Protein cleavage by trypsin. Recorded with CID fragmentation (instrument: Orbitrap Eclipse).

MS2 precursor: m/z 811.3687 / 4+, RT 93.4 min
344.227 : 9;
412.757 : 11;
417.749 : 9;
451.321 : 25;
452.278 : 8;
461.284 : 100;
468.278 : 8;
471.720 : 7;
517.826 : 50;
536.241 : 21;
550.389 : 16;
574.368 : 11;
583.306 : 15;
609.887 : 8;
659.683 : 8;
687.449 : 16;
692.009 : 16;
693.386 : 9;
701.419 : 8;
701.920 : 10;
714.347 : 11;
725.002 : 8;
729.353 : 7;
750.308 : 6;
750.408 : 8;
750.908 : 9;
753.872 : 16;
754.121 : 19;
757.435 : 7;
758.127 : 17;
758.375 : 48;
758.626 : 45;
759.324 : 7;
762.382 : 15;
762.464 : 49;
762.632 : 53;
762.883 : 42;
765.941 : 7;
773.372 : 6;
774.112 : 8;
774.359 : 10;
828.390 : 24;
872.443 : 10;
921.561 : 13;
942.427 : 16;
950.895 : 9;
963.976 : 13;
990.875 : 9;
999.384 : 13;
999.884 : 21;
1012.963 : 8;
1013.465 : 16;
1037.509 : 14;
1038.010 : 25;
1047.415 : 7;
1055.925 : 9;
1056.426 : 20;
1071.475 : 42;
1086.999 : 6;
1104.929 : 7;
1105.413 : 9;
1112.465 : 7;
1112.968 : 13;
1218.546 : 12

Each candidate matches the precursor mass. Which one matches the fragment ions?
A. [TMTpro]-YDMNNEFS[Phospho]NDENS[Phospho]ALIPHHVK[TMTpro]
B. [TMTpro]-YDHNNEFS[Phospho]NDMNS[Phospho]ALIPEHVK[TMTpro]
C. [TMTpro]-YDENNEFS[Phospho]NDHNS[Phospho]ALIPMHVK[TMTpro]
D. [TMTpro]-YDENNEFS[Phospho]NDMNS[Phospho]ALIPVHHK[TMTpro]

[TMTpro]-YDMNNEFS[Phospho]NDENS[Phospho]ALIPHHVK[TMTpro], candidate A. Count of matched b and y ions: 21 for A, 6 for B, 6 for C and 11 for D.

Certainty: 99%
Identified fragments:
y_3^2	344.227
y_4^2	412.757
y_1	451.321
y_5^2	461.284
b_1	468.278
y_6^2	517.826
y_2	550.389
y_7^2	574.368
b_2	583.306
y_8^2	609.887
y_3	687.449
y_9^2	693.386
y_10-H3PO4^2	701.419
y_10-H3PO4^2 isotope	701.920
b_3	714.347
y_10^2	750.408
y_10^2 isotope	750.908
y_11-H3PO4^2	765.941
b_4	828.390
y_12^2	872.443
y_5	921.561
b_5	942.427
y_14-H3PO4^2	963.976
y_14^2	1012.963
y_14^2 isotope	1013.465
y_15-H3PO4^2	1037.509
y_15-H3PO4^2 isotope	1038.010
b_6	1071.475
b_7	1218.546